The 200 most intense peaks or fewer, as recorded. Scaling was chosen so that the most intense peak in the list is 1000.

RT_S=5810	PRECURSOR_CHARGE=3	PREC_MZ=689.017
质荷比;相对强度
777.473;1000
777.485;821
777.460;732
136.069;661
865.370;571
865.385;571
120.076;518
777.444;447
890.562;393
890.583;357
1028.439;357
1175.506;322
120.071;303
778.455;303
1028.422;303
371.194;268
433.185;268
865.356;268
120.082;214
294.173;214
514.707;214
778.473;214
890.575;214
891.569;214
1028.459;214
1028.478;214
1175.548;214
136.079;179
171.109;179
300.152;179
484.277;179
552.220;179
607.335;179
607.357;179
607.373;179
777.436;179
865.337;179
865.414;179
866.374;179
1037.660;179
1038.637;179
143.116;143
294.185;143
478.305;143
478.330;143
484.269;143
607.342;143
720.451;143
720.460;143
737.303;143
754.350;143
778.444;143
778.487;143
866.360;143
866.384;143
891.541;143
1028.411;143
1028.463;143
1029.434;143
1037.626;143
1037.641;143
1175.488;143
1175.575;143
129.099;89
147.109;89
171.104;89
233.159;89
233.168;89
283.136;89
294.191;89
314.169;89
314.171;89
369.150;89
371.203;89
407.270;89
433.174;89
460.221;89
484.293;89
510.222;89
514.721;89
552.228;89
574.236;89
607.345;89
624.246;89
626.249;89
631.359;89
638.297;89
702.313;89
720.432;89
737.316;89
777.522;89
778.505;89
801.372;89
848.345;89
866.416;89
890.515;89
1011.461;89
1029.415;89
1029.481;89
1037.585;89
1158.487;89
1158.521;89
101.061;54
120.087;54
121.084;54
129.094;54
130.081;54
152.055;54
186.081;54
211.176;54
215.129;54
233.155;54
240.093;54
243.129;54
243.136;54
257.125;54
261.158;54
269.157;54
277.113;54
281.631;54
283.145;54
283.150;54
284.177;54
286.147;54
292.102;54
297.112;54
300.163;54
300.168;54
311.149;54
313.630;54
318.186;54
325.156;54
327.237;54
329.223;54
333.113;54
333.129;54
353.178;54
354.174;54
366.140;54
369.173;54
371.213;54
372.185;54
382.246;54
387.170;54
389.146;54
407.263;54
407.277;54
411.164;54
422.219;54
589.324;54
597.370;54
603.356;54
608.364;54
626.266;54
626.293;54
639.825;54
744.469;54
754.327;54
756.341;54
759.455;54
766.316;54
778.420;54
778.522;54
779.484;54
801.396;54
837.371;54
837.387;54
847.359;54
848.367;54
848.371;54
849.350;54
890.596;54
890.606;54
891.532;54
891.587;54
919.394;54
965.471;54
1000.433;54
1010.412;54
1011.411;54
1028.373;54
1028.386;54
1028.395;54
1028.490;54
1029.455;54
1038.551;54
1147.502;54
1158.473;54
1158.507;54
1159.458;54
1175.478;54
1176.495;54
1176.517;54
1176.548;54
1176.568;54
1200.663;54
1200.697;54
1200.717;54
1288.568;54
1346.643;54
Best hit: YPGSM[+15.9949]GQQYFLGLEAIFK (very likely)
Theoretical neutral mass: 2064.0026 Da; Matched intensity: 12%; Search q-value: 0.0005; Neutral mass: 2064.029 Da; Order not fixed by the main ion series: Y1-M5, G6-Q7, F17-K18
Fragment ions: 777.444 [y7+] | 865.356 [b8+] | 120.082 [immonium F] | 136.079 [immonium Y] | 552.220 [b5+] | 294.185 [y2+] | 478.305 [y4+] | 737.303 [b7+] | 1028.411 [b9+] | 1175.488 [b10+] | 407.270 [y3+] | 607.345 [y5+] | 720.432 [y6+] | 848.345 [b8-NH3+] | 1037.585 [y9+] | 121.084 [immonium F iso1] | 387.170 [b4-H2O+] | 759.455 [y7-H2O+] | 847.359 [b8-H2O+] | 848.367 [b8-H2O+ iso1] | 849.350 [b8-NH3+ iso1] | 1010.412 [b9-H2O+] | 1011.411 [b9-NH3+] | 1158.473 [b10-NH3+] | 1200.663 [y10+] | 1288.568 [b11+]

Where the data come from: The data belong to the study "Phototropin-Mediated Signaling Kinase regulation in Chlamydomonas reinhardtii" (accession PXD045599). The sample was obtained from Chlamydomonas reinhardtii. Digestion was done with trypsin. Tandem mass spectra were obtained on TripleTOF 5600.